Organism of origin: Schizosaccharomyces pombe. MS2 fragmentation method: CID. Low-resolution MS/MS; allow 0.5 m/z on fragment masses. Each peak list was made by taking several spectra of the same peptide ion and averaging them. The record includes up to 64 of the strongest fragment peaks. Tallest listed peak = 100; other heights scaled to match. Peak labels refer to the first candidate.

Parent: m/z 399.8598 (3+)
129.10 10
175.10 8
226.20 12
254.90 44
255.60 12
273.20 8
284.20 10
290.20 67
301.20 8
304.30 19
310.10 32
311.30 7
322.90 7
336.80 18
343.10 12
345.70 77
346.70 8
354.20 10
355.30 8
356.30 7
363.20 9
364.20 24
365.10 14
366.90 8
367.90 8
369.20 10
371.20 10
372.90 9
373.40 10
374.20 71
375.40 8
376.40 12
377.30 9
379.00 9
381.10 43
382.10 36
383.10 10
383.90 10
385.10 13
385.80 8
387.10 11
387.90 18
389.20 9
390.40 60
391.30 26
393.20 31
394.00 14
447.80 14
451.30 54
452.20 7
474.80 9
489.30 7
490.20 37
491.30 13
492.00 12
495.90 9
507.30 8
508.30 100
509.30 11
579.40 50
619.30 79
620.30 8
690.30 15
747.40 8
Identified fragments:
129.10	a1
175.10	y1
254.90	y4^2+
290.20	y5^2+
304.30	y2
310.10	b5^2+
343.10	b3
345.70	b6^2+
374.20	b7^2+
447.80	b8^2+
451.30	y3
452.20	y3 iso1
490.20	b4
491.30	b4 iso1
508.30	y4
509.30	y4 iso1
579.40	y5
619.30	b5
620.30	b5 iso1
690.30	b6
747.40	b7
Candidate sequences:
1) RGEFEAGFER	0.99
Theoretical neutral mass: 1196.5574 Da | Share of listed intensity explained: 56% | Bond coverage: 7 of 9